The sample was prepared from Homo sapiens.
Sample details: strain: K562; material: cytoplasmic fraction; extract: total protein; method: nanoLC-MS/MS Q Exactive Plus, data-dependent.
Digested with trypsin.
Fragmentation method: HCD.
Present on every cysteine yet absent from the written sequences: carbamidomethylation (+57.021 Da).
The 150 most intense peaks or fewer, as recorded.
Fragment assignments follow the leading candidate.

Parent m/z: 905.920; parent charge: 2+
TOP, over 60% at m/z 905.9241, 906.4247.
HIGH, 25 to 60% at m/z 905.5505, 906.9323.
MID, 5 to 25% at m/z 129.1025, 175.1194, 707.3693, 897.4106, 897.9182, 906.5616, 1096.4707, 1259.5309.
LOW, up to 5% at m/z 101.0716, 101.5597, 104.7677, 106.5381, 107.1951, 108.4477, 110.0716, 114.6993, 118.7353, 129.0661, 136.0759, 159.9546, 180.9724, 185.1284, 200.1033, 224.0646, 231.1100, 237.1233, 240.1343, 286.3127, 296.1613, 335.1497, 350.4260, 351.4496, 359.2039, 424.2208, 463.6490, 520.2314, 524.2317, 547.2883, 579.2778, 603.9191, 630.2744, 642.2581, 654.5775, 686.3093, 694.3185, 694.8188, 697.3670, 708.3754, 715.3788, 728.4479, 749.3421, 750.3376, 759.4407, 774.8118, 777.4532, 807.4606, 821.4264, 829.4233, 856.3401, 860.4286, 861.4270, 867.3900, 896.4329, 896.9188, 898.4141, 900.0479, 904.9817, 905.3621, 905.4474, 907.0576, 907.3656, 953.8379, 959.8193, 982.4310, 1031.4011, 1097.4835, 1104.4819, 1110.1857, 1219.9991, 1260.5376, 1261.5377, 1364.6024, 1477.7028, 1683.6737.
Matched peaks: 905.9241 -> p^2; 906.4247 -> p^2 13C; 906.9323 -> p^2 13C2; 897.4106 -> p-NH3^2; 1259.5309 -> y9; 897.9182 -> p-NH3^2 13C; 175.1194 -> y1; 1096.4707 -> y8; 707.3693 -> y5; 200.1033 -> AQ internal; 982.4310 -> y7; 335.1497 -> y2; 296.1613 -> b3; 898.4141 -> p-NH3^2 13C2; 1260.5376 -> y9 13C; 1104.4819 -> b9; 715.3788 -> b6; 101.0716 -> imm Q; 896.9188 -> p-H2O^2; 694.3185 -> y10^2; 579.2778 -> y4; 1261.5377 -> y9 13C2; 424.2208 -> b4; 708.3754 -> y5 13C; 829.4233 -> b7; 749.3421 -> y11-H2O^2; 1097.4835 -> y8 13C; 697.3670 -> b6-H2O; 630.2744 -> y9^2; 136.0759 -> imm Y; 185.1284 -> LA internal
Matches:
#1 [Gln->pyro-Glu]-QLAQKYNCDKMICR (almost certain, 99%)
PTMs: cyclisation to pyroglutamate on the N-terminus
Elemental formula: C75H123N23O23S3
Matched intensity: 72%
Protein: Ubiquitin-ribosomal protein eL40 fusion protein (UBA52, P62987)
Residues: 84-97
Precursor neutral mass: 1809.825 Da